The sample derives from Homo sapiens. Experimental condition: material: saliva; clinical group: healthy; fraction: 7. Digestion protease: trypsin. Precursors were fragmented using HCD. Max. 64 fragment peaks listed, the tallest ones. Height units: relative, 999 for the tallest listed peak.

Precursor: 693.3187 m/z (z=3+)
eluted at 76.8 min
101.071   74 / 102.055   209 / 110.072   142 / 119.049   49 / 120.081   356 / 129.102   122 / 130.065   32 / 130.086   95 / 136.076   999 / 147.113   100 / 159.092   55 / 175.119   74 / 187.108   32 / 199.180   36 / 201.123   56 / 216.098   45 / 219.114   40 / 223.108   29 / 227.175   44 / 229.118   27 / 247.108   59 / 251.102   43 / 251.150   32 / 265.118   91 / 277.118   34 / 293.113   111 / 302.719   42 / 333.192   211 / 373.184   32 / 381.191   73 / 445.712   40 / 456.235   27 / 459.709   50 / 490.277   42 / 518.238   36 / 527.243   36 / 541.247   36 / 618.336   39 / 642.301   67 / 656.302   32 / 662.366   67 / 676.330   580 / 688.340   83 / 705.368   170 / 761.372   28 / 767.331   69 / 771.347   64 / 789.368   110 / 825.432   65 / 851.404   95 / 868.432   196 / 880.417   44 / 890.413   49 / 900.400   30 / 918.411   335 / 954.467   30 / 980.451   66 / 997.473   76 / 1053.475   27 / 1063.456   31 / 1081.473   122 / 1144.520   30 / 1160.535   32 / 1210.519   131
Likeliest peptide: FAQHGTFEYEYSQR[Deamidated]WK
Confidence: strong, 95%
Runners-up: none close
Monoisotopic mass: 2076.9330 Da
Mass error: +0.6 ppm
Matched intensity: 73%
Bond coverage: 12 of 15
From protein: Splicing factor, proline- and glutamine-rich (SFPQ, P23246)
Residues: 480-495
Taxon: Homo sapiens
Observed mass: 2076.934 Da
Order not fixed by the main ion series: F1-A2, Q3-G5
Annotation: y1+ = 147.113 | y2+ = 333.192 | y3+ = 490.277 | y4+ = 618.336 | y5+ = 705.368 | y6+ = 868.432 | y7+ = 997.473 | y8+ = 1160.535 | b2+ = 219.114 | b5+ = 541.247 | b6+ = 642.301 | b7+ = 789.368 | b8+ = 918.411 | b8++ = 459.709 | b9+ = 1081.473 | b10+ = 1210.519 | y1-H2O+ = 129.102 | y1-NH3+ = 130.086 | y5-NH3+ = 688.340 | y6-NH3+ = 851.404 | y7-NH3+ = 980.451 | b8-H2O+ = 900.400 | b9-H2O+ = 1063.456 | a7+ = 761.372 | a8+ = 890.413 | a9+ = 1053.475 | SQ internal = 216.098 | YS-CO internal = 223.108 | YS internal = 251.102 | EY-CO internal = 265.118 | FE internal = 277.118 | EY internal = 293.113 | SQR[Deamidated] internal = 373.184 | immonium Q = 101.071 | immonium E = 102.055 | immonium H = 110.072 | immonium F = 120.081 | immonium Y = 136.076 | immonium W = 159.092